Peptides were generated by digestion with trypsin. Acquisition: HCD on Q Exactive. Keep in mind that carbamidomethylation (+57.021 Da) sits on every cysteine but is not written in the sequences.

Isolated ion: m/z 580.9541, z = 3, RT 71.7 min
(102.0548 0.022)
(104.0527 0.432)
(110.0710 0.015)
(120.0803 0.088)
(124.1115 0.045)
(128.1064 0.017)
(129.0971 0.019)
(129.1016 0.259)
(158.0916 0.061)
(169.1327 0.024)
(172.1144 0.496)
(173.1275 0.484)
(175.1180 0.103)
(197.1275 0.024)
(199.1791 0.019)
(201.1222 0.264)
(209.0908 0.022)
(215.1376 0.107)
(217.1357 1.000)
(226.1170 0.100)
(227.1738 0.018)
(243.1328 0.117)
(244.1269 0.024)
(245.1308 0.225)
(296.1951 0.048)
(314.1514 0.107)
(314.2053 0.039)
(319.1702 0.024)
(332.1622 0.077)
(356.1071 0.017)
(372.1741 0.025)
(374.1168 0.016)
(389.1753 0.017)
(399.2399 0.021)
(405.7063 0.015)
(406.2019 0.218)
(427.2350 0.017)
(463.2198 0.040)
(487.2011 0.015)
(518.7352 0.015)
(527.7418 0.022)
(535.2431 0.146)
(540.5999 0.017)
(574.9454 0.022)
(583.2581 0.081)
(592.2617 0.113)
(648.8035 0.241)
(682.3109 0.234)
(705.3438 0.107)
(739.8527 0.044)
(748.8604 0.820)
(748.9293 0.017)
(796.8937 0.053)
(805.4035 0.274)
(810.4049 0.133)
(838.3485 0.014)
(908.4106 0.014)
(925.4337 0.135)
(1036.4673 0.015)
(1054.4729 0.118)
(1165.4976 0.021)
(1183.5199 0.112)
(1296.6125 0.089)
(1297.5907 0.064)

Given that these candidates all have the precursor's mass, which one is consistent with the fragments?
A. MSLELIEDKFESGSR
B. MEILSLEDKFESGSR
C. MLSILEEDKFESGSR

MLSILEEDKFESGSR, candidate C.

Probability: 99%
Assignments:
175.1180 → y1
319.1702 → y3
406.2019 → y4
535.2431 → y5
682.3109 → y6
810.4049 → y7
405.7063 → y7++
925.4337 → y8
463.2198 → y8++
1054.4729 → y9
527.7418 → y9++
1183.5199 → y10
592.2617 → y10++
648.8035 → y11++
705.3438 → y12++
748.8604 → y13++
805.4035 → y14++
245.1308 → b2
332.1622 → b3
158.0916 → y1-NH3
389.1753 → y4-NH3
908.4106 → y8-NH3
1036.4673 → y9-H2O
518.7352 → y9-H2O++
1165.4976 → y10-H2O
583.2581 → y10-H2O++
739.8527 → y13-H2O++
796.8937 → y14-NH3++
314.1514 → b3-H2O
427.2350 → b4-H2O
217.1357 → a2
574.9454 → parent-H2O+++
173.1275 → internal LS-CO
199.1791 → internal IL-CO
201.1222 → internal LS
215.1376 → internal LE-CO
227.1738 → internal IL
243.1328 → internal LE
244.1269 → internal DK
296.1951 → internal LSI-H2O
314.2053 → internal LSI
356.1071 → internal EED-H2O
372.1741 → internal LEE
374.1168 → internal EED
487.2011 → internal LEED
102.0548 → immonium E
104.0527 → immonium M
120.0803 → immonium F